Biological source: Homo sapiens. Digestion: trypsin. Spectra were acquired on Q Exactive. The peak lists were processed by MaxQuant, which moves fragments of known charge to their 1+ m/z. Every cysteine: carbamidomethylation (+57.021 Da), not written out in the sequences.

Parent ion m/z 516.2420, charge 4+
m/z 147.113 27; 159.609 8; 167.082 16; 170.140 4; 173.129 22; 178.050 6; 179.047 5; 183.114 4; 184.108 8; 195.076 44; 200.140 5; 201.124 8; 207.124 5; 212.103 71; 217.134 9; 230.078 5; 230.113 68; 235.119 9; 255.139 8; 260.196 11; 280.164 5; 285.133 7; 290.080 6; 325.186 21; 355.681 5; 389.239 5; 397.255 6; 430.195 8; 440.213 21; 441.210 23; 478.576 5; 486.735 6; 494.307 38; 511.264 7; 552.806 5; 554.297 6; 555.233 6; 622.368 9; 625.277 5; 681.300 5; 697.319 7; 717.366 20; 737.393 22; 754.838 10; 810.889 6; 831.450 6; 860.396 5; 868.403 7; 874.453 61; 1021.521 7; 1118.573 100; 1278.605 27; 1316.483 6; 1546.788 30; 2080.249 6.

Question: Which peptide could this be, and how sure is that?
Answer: TQPNLDN(deam)CPFHDQPHLK
Estimated probability: 0.99

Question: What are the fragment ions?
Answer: 147.11 y1 | 207.12 int. PH-CO | 212.10 b2-H2O | 230.11 b2 | 235.12 int. PH | 260.20 y2 | 285.13 int. FH | 325.19 int. PNL | 397.26 y3 | 440.21 int. PNLD | 441.21 b4 | 494.31 y4 | 511.26 y8++ | 554.30 b5 | 622.37 y5 | 625.28 int. PFHDQ | 697.32 y11++ | 737.39 y6 | 754.84 y12++ | 868.40 y14++ | 874.45 y7 | 1021.52 y8 | 1118.57 y9 | 1278.61 y10

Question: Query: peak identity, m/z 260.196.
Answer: m/z 260.196 is identified as y2, representing the last 2 residues (LK), charge 1+.